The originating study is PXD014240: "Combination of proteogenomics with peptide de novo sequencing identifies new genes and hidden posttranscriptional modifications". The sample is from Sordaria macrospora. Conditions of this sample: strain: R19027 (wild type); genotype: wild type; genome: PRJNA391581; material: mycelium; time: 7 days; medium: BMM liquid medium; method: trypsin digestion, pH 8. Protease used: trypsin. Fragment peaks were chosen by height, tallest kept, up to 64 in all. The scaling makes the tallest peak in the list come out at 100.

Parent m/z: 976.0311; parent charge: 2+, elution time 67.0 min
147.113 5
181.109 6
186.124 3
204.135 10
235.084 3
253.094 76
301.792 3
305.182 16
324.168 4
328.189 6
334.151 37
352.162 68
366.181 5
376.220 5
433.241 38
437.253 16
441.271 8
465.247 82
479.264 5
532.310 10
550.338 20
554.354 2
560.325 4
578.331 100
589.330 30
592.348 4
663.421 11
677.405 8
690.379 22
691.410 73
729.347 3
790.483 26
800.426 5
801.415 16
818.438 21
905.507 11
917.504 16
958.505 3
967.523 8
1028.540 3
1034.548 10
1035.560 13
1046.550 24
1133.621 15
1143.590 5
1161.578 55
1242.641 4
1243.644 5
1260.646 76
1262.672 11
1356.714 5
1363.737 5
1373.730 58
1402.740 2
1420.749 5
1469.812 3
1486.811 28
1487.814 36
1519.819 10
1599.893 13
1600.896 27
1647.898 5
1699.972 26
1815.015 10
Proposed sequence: HDVLLIVDEVQTGVGATGK
Probability correct: 99%
Next best: none close
Molecular formula: C85H143N23O29; Calculated monoisotopic mass: 1950.0422 Da; Error: +2.8 ppm; Bond coverage: 17 of 18; Neutral mass: 1950.048 Da; Residues the ladder does not order: H1-D2
Annotation: y1 = 147.113; y2-H2O = 186.124; y2 = 204.135; b2-H2O = 235.084; b2 = 253.094; y3 = 305.182; a3 = 324.168; int(DVL) = 328.189; b3-H2O = 334.151; b3 = 352.162; y4 = 376.220; y5 = 433.241; a4 = 437.253; int(DVLL) = 441.271; b4 = 465.247; y6 = 532.310; a5 = 550.338; b5-H2O = 560.325; b5 = 578.331; y7 = 589.330; a6 = 663.421; y8 = 690.379; b6 = 691.410; b7 = 790.483; y9-H2O = 800.426; y9-NH3 = 801.415; y9 = 818.438; b8 = 905.507; y10 = 917.504; parent-NH3++ = 967.523; y11-H2O = 1028.540; b9 = 1034.548; y11 = 1046.550; b10 = 1133.621; y12 = 1161.578; y13-H2O = 1242.641; y13-H2O isotope = 1243.644; y13 = 1260.646; y14-NH3 = 1356.714; y14 = 1373.730; y15 = 1486.811; y15 isotope = 1487.814; y16 = 1599.893